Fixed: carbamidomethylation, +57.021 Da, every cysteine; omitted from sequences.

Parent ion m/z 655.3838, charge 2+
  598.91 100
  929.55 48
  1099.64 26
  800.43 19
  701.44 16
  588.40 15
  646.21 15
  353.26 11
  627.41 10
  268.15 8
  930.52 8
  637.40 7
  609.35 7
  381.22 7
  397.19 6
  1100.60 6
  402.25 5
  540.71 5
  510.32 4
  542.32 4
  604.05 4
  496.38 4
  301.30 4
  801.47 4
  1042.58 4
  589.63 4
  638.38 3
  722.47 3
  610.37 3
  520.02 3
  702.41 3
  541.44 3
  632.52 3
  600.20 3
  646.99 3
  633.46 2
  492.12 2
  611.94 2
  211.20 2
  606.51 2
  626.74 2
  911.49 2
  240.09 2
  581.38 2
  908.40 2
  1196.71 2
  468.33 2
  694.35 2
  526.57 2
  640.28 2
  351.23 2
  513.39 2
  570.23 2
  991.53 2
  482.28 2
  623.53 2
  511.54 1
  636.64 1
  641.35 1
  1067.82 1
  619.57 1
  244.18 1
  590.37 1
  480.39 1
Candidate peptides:
1) LPGIEVLWTGPK (confidence 99%)
Mods: none
Monoisotopic mass: 1308.7442 Da
Precursor error: +6.8 ppm
Intensity explained: 75%
Cleavages seen: 10 of 11
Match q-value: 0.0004
Cleavage: one end was not made by the enzyme
Residues the ladder does not order: P11-K12
Peak labels: {"y2": 244.18, "y3": 301.30, "y4": 402.25, "y5": 588.40, "y6": 701.44, "y7": 800.43, "y8": 929.55, "y9": 1042.58, "y10": 1099.64, "y11²⁺": 598.91, "b2": 211.20, "b3": 268.15, "b4": 381.22, "b5": 510.32, "b6": 609.35, "b7": 722.47, "y8-H2O": 911.49, "a4": 353.26, "precursor-H2O²⁺": 646.21, "b6 M+1": 610.37, "y6 M+1": 702.41, "y7 M+1": 801.47, "y8 M+1": 930.52, "y10 M+1": 1100.60}

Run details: Sample conditions: run type: standard; material: synthetic tryptic peptide pool. MS instrument: Orbitrap Fusion ETD | fragmentation: CID. Fragments were measured at unit resolution, so match them within 0.5 m/z. No biological sample was used; the peptides were synthesised.